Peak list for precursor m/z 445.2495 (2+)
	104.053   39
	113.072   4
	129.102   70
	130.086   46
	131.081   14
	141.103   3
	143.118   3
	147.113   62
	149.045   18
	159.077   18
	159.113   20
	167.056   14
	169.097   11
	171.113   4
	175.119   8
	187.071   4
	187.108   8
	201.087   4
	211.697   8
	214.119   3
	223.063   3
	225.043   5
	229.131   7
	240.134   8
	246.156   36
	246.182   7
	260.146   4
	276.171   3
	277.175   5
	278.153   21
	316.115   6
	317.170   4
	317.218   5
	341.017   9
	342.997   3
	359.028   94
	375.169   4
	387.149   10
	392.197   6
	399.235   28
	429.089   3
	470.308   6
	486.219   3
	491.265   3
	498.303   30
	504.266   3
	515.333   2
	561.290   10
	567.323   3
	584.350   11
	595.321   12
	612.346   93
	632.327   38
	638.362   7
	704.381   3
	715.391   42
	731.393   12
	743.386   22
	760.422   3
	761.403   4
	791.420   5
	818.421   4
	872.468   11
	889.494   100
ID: RLEVNMK
Match confidence: confident, 98%
Alternatives: none
Modified residues: none
Calculated monoisotopic mass: 888.4851 Da
Mass error: -0.8 ppm
Matched intensity: 56%
Backbone bonds with an ion: 4 of 6
Protein: Adenylate kinase (adk, P16304)
Taxon: Bacillus subtilis
Observed mass: 888.484 Da
Order taken from the database: R1-E3
Peaks accounted for:
imm. M: 104.053
y1-H2O: 129.102
y1-NH3: 130.086
y1: 147.113
y2: 278.153
y3-NH3: 375.169
y3: 392.197
b3: 399.235
a4: 470.308
y4: 491.265
b4: 498.303
a5: 584.350
b5-NH3: 595.321
b5: 612.346
a6: 715.391
b6: 743.386
parent: 889.494

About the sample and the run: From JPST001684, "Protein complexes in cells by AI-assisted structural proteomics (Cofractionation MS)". Source organism: Bacillus subtilis subsp. subtilis str. 168. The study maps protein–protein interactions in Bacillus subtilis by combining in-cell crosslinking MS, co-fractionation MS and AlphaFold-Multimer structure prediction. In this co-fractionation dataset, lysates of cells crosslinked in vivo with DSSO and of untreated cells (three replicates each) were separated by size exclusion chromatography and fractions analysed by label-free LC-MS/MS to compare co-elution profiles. Sample details: strain: 168. The peptides result from digestion with trypsin. Data were collected on Q Exactive.